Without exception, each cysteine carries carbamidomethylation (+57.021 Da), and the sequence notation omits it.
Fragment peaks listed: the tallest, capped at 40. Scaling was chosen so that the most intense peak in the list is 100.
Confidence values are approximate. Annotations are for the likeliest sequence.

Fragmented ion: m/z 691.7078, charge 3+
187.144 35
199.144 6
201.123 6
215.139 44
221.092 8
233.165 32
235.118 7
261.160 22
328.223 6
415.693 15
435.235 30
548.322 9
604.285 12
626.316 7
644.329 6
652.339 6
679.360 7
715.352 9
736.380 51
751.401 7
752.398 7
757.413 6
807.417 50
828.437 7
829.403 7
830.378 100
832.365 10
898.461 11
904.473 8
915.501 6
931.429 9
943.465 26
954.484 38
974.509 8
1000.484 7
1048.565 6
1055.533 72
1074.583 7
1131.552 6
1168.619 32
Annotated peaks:
a2	233.165
b2	261.160
y6^2	415.693
y4	604.285
y6	830.378
y15-17^2	898.461
b8	904.473
y7	943.465
Suggested sequence: FLLSDQSLLLLPEYHQ[+0.9840]R
Estimated probability: 90%
Modifications: deamidation on Q16
Calculated monoisotopic mass: 2072.0942 Da
Mass error: +3.5 ppm
Explained intensity: 30%
Protein match: Superkiller complex protein 2 (SKIC2, Q15477)
Protein positions: 1042-1058
Taxon: Homo sapiens
Precursor neutral mass: 2072.102 Da
Likely co-fragmented peptide: RAIVDCIISIVEENPESK (3+), giving b6 715.352, b7 828.437, y7 832.365, y10 1131.552

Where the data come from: The sample originates from Homo sapiens. Recorded for this sample: run type: fraction series; material: cell lysate tryptic digest; method: 2D SCX-RP UHPLC-MS/MS, long gradients; fraction: SCX 50 mM salt step. Proteolysis: trypsin. Method used for fragmentation: HCD.